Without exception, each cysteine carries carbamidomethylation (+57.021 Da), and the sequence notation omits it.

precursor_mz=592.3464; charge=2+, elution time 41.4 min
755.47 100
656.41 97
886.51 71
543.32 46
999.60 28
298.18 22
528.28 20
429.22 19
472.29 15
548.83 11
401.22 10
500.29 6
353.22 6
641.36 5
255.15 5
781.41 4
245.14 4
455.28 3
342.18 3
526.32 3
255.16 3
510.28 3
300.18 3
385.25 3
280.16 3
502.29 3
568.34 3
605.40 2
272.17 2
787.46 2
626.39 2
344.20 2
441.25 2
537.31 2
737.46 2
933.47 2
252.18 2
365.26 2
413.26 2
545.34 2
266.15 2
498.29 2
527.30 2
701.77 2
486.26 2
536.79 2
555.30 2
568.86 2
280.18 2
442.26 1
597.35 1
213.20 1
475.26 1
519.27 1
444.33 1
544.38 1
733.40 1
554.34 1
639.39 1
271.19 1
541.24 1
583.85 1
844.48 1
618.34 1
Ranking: {"SPLMVLASLPR": 0.99}
Molecular formula: C53H94N14O14S
Theoretical neutral mass: 1182.6795 Da
Precursor error: -1.0 ppm
Cleavages seen: 9 of 10
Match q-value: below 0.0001
Observed mass: 1182.678 Da
Residues whose order the peaks leave open: P10-R11
Peak identities: [(255.15, "y2-NH3"), (272.17, "y2"), (280.16, "b3-H2O"), (298.18, "b3"), (342.18, "int(PLM)"), (344.20, "int(LMV)"), (385.25, "y3"), (401.22, "a4"), (429.22, "b4"), (472.29, "y4"), (500.29, "a5"), (510.28, "b5-H2O"), (528.28, "b5"), (543.32, "y5"), (548.83, "y10²⁺"), (554.34, "int(PLMVL)"), (641.36, "b6"), (656.41, "y6"), (737.46, "y7-H2O"), (755.47, "y7"), (886.51, "y8"), (999.60, "y9")]

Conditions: The sample material stems from Flavobacterium sp. F52. Experimental condition: strain: DSM2064 (UW101); material: whole cells; medium: minimal A medium with xyloglucan. The sample was digested using trypsin. The spectra were recorded on Orbitrap Fusion.